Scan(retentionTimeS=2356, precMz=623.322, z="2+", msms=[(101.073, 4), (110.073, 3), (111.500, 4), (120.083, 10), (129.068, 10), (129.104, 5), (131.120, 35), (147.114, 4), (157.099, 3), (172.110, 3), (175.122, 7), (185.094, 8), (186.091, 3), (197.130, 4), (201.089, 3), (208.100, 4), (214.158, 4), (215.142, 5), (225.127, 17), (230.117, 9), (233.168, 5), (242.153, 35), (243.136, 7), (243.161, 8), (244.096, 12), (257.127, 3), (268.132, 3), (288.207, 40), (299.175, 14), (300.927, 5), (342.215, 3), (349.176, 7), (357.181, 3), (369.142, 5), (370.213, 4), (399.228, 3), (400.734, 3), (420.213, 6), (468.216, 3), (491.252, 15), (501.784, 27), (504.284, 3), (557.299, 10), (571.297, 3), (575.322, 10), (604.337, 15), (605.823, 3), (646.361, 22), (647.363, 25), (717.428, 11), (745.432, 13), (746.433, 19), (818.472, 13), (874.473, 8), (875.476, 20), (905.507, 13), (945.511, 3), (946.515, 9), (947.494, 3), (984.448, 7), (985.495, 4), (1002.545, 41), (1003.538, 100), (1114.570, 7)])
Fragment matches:
147.114 y1
349.176 y3
420.213 y4
491.252 y5
604.337 y6
717.428 y7
818.472 y8
905.507 y9
501.784 y10++
129.068 b2
244.096 b3
129.104 y1-H2O
400.734 y8-H2O++
101.073 a2
230.117 internal AAS
399.228 internal PSTL
Peptide call: AGDPSTLIAASDK [90%]
Monoisotopic mass: 1244.6248 Da; Intensity explained: 22%; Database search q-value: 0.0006; Order not shown by the fragments: A1-G2, S11-D12

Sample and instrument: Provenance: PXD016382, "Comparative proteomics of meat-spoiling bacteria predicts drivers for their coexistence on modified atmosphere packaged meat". Sample conditions: material: bacterial cells; medium: meat simulation medium; time: exponential growth phase. Digestion was done with trypsin. Fragmentation was carried out by HCD, with Q Exactive HF-X as the instrument.